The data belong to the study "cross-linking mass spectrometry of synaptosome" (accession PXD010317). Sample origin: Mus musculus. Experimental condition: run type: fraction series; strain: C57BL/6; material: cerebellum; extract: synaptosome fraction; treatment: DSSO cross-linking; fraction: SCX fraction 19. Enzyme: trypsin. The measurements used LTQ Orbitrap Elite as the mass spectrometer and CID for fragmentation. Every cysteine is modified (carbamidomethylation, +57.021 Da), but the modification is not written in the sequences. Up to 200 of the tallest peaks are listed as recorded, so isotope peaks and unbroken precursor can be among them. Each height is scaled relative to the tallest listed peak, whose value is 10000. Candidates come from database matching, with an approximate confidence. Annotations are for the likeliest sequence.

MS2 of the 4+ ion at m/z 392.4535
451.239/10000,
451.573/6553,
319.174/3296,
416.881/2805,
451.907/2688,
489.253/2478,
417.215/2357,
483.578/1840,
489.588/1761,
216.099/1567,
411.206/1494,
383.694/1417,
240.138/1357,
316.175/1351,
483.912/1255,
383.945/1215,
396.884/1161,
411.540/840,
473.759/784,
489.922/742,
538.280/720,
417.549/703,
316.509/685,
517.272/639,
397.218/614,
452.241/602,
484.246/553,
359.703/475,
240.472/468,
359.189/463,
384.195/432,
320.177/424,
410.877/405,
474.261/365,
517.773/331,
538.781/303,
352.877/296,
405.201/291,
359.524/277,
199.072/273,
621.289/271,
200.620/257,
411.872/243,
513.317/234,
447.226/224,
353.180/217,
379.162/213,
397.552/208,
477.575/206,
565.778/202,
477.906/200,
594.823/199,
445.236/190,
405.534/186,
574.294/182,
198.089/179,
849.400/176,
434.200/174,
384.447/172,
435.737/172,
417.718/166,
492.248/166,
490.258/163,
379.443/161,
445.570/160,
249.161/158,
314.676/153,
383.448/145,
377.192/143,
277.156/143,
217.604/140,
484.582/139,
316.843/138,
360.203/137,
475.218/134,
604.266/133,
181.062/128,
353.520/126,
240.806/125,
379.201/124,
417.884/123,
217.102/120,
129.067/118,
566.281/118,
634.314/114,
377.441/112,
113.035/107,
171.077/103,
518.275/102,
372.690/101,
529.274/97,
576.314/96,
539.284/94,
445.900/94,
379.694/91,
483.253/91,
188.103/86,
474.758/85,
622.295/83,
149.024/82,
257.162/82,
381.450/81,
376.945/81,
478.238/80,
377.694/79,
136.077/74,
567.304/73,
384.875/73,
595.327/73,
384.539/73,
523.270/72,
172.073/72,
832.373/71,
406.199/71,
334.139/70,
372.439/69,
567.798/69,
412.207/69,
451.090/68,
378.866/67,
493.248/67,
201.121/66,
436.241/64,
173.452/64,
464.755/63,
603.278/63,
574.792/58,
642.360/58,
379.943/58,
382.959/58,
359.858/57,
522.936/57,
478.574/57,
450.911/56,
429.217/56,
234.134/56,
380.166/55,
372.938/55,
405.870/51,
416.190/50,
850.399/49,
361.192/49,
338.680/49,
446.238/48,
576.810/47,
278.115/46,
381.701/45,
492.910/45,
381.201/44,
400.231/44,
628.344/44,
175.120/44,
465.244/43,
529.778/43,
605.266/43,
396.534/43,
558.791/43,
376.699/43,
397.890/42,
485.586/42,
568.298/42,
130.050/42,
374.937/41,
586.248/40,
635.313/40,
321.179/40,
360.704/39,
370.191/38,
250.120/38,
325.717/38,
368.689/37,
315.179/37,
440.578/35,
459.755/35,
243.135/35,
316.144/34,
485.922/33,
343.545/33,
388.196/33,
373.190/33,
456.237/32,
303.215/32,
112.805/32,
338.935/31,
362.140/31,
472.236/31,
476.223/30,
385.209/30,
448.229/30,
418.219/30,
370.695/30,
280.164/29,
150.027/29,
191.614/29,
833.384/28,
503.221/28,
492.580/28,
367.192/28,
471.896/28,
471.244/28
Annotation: y11³⁺ (451.24) | y11³⁺ 13C (451.57) | y3 (319.17) | b10³⁺ (416.88) | y11³⁺ 13C2 (451.91) | y12³⁺ (489.25) | b10³⁺ 13C (417.22) | y12³⁺ 13C (489.59) | b2 (216.10) | y6³⁺ (240.14) | y8³⁺ (316.18) | y10³⁺ (396.88) | y8²⁺ (473.76) | y12³⁺ 13C2 (489.92) | y9²⁺ (538.28) | b10³⁺ 13C2 (417.55) | y8³⁺ 13C (316.51) | y10³⁺ 13C (397.22) | y11³⁺ 13C3 (452.24) | y6²⁺ (359.70) | y6³⁺ 13C (240.47) | y9³⁺ (359.19) | y3 13C (320.18) | y8²⁺ 13C (474.26) | y9²⁺ 13C (538.78) | y9³⁺ 13C (359.52) | b2-NH3 (199.07) | b5 (621.29) | internal-LDRK (513.32) | b3 (379.16) | y10³⁺ 13C2 (397.55) | y10²⁺ (594.82) | b2-H2O (198.09) | b7 (849.40) | y4 (434.20) | b4 (492.25) | y12³⁺ 13C3 (490.26) | internal-YL-CO (249.16) | internal-YL (277.16) | y4²⁺ (217.60) | y8³⁺ 13C2 (316.84) | y6²⁺ 13C (360.20) | b4-NH3 (475.22) | b5-NH3 (604.27) | y6³⁺ 13C2 (240.81) | b10³⁺ 13C3 (417.88) | b2 13C (217.10) | y9-H2O²⁺ (529.27) | y9²⁺ 13C2 (539.28) | y5³⁺ (188.10) | y8²⁺ 13C2 (474.76) | b5 13C (622.30) | immonium Y (136.08) | b9²⁺ (567.30) | y10²⁺ 13C (595.33) | precursor³⁺ 13C (523.27) | b7-NH3 (832.37) | internal-YLE (406.20) | b4 13C (493.25) | y8-H2O²⁺ (464.76) | b5-H2O (603.28) | y9³⁺ 13C2 (359.86) | precursor³⁺ (522.94) | y4-H2O (416.19) | b7 13C (850.40) | y11⁴⁺ (338.68) | internal-NY (278.12) | internal-DRK (400.23) | y1 (175.12) | y8-NH3²⁺ (465.24) | y9-H2O²⁺ 13C (529.78) | b5-NH3 13C (605.27) | b9-NH3²⁺ (558.79) | y10³⁺ 13C3 (397.89) | y3 13C2 (321.18) | y6²⁺ 13C2 (360.70) | internal-NY-CO (250.12) | internal-LE (243.14) | precursor-NH3⁴⁺ (388.20) | b3-NH3 (362.14) | b4-NH3 13C (476.22) | b7-NH3 13C (833.38) | y12⁴⁺ (367.19) | internal-LELD (471.24)
Ranking:
#1 TNYLELDRKN(+0.98)GSR, confident, 99%
PTMs: deamidation on N10
Elemental formula: C65H107N21O24
Calculated monoisotopic mass: 1565.7798 Da
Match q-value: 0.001
Protein: Syntaxin-binding protein 3 (Stxbp3, Q60770)
Species: Mus musculus
Neutral mass: 1565.785 Da